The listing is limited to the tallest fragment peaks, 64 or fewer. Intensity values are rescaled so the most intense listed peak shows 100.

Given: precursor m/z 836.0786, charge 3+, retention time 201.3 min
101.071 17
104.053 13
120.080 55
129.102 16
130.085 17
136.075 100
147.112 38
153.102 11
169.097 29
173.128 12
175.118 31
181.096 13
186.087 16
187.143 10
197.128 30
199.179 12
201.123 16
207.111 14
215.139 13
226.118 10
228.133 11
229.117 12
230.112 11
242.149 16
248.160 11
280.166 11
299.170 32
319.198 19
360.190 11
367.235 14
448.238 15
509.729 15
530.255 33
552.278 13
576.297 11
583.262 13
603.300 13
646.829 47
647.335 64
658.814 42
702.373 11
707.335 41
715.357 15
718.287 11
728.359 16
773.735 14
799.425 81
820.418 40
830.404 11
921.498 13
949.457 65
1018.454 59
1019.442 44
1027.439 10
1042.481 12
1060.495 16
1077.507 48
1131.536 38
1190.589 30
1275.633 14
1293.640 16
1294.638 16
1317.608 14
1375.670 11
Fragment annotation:
- 147.112: y1 +K
- 248.160: y2 +T
- 319.198: y3 +A
- 448.238: y4 +E
- 576.297: y5 +Q
- 707.335: y6 +M
- 820.418: y7 +L
- 949.457: y8 +E
- 1077.507: y9 +Q
- 1190.589: y10 +L
- 1375.670: y12 +GQ
- 228.133: b2 +LN
- 1018.454: b8
- 509.729: b8++
- 1131.536: b9 +I
- 658.814: b11++ +GQ
- 715.357: b12++ +L
- 129.102: y1-H2O
- 130.085: y1-NH3
- 1060.495: y9-NH3
- 530.255: y9-H2O++
- 830.404: precursor-NH3+++
- 186.087: internal-GQ
- 242.149: internal-QI
- 299.170: internal-QIG
- 101.071: imm. Q
- 104.053: imm. M
- 120.080: imm. F
Peptide candidates:
- LNDFRDEQIGQLQELMQEATK: 99%
Modified residues: none; Chemical formula: C106H172N30O38S; Calculated monoisotopic mass: 2505.2170 Da; Precursor error: -1.2 ppm; Share of listed intensity explained: 49%; Species: Homo sapiens; Neutral mass: 2505.214 Da; Order not shown by the fragments: L1-N2, D3-Q8, G10-Q11

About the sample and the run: Origin (species): Homo sapiens. Sample conditions: material: colorectal tissue, microdissected cells (FFPE); clinical group: adenoma. The digesting enzyme was trypsin. The fragmentation method was HCD.